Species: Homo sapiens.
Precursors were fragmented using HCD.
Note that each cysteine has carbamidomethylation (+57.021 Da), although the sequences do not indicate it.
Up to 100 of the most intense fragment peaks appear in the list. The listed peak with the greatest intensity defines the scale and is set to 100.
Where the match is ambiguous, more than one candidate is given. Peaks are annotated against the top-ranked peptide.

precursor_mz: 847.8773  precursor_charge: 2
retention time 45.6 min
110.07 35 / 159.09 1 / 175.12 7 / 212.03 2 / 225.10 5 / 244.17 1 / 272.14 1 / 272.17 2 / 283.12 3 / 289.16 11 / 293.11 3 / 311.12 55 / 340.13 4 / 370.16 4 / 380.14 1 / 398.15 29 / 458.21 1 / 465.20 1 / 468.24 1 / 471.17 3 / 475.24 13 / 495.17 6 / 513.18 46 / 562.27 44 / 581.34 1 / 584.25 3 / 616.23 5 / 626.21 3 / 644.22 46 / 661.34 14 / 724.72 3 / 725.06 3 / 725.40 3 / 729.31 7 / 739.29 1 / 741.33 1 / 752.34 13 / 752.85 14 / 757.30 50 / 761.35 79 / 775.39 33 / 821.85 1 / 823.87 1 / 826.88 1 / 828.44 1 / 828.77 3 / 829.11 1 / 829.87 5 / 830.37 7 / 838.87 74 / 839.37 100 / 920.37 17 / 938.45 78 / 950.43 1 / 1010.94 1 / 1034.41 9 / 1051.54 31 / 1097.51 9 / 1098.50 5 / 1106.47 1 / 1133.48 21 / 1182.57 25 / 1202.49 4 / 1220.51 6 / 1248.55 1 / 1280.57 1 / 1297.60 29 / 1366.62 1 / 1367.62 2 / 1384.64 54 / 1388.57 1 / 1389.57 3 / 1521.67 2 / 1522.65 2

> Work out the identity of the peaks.
175.12 = y1; 289.16 = y2; 475.24 = y3; 562.27 = y4; 661.34 = y5; 775.39 = y6; 938.45 = y7; 1051.54 = y8; 1182.57 = y9; 1297.60 = y10; 1384.64 = y11; 761.35 = y12^2; 311.12 = b2; 398.15 = b3; 513.18 = b4; 644.22 = b5; 757.30 = b6; 920.37 = b7; 1034.41 = b8; 1133.48 = b9; 1220.51 = b10; 272.14 = y2-NH3; 458.21 = y3-NH3; 1280.57 = y10-NH3; 1366.62 = y11-H2O; 1367.62 = y11-NH3; 752.34 = y12-H2O^2; 293.11 = b2-H2O; 380.14 = b3-H2O; 495.17 = b4-H2O; 626.21 = b5-H2O; 739.29 = b6-H2O; 1202.49 = b10-H2O; 1388.57 = b11-H2O; 1389.57 = b11-NH3; 283.12 = a2; 370.16 = a3; 616.23 = a5; 729.31 = a6; 838.87 = parent-H2O^2; 839.37 = parent-NH3^2; 225.10 = internal HS; 340.13 = internal HSD; 471.17 = internal HSDM; 110.07 = immonium H; 159.09 = immonium W; 752.85 = y12-H2O^2+i

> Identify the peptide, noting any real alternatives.
1. [+42.0106]-MHSDMIYNVSWNR (0.99)

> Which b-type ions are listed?
b2, b3, b4, b5, b6, b7, b8, b9 and b10.